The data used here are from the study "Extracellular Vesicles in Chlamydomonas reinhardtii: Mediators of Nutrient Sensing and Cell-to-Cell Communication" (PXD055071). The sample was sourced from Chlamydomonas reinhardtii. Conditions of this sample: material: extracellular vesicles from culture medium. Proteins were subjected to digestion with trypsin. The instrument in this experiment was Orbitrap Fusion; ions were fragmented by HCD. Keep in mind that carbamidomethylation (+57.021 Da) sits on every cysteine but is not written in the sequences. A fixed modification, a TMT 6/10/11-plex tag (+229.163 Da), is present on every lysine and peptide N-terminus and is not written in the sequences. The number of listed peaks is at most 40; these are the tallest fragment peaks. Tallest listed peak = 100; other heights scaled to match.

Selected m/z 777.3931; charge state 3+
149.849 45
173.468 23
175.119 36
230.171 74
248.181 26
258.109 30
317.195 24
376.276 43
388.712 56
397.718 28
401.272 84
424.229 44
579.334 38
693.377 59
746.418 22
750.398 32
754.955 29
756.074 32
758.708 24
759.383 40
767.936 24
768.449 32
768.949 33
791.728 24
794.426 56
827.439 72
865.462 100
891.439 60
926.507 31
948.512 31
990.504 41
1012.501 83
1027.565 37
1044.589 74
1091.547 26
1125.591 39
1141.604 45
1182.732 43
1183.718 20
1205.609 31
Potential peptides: {"SYVNTAM[+15.9949]INTVNEM[+15.9949]LAAAR": "confident"}
Modifications: oxidation on M7 and oxidation on M14
Matched intensity: 51%
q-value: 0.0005
Taxon: Chlamydomonas reinhardtii
Residues whose order the peaks leave open: S1-V3, N12-A16
Peak annotations: 175.119 y1; 317.195 y3; 891.439 y8; 990.504 y9; 1091.547 y10; 1205.609 y11; 579.334 b3; 693.377 b4; 794.426 b5; 865.462 b6; 1012.501 b7; 1125.591 b8; 759.383 y7-18; 827.439 y8-64; 926.507 y9-64; 1141.604 y11-64; 230.171 tag ion